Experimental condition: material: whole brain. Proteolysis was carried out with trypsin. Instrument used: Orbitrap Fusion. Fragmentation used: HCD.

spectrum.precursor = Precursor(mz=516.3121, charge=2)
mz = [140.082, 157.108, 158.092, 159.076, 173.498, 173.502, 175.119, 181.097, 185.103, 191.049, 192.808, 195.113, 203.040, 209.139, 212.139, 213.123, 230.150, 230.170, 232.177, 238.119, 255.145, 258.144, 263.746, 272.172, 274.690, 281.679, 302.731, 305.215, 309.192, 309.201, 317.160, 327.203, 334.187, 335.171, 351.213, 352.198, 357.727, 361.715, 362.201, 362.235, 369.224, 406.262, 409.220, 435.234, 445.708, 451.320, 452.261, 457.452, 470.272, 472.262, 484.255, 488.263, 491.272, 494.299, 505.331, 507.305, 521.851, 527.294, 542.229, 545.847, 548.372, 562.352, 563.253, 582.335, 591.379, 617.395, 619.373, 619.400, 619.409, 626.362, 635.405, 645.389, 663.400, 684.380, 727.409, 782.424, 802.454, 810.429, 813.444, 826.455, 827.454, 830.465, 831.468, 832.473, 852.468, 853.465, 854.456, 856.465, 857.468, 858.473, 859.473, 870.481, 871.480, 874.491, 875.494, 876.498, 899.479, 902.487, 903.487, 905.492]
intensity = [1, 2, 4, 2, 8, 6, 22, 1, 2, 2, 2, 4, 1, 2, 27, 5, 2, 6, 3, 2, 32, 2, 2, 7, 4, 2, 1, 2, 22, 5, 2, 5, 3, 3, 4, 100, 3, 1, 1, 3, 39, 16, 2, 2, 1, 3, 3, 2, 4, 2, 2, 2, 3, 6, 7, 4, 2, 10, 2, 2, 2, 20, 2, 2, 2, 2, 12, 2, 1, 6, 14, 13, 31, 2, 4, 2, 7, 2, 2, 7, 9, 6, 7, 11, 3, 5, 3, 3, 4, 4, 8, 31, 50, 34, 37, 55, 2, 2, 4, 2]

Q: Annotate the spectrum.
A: 175.119 is y_1 +R, 272.172 is y_2 +P, 369.224 is y_3 +P, 470.272 is y_4 +T, 527.294 is y_5 +G, 626.362 is y_6 +V, 406.262 is b_1 +(tmtpro)-T, 505.331 is b_2 +V, 562.352 is b_3 +G, 663.400 is b_4 +T, 157.108 is y_1-H2O, 158.092 is y_1-NH3, 255.145 is y_2-NH3, 351.213 is y_3-H2O, 352.198 is y_3-NH3, 452.261 is y_4-H2O, 645.389 is b_4-H2O, 635.405 is a_4, 507.305 is prec-H2O^2+, 258.144 is internal-VGT, 305.215 is cleaved tag

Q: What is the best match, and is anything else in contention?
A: (tmtpro)-TVGTPPR
P(correct): 0.99

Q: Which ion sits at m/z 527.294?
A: At m/z 527.294 the ion is y_5, which denotes the last 5 residues (GTPPR), charge 1+.

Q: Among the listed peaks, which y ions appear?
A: y1, y2, y3, y4, y5 and y6.

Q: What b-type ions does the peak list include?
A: b1, b2, b3 and b4.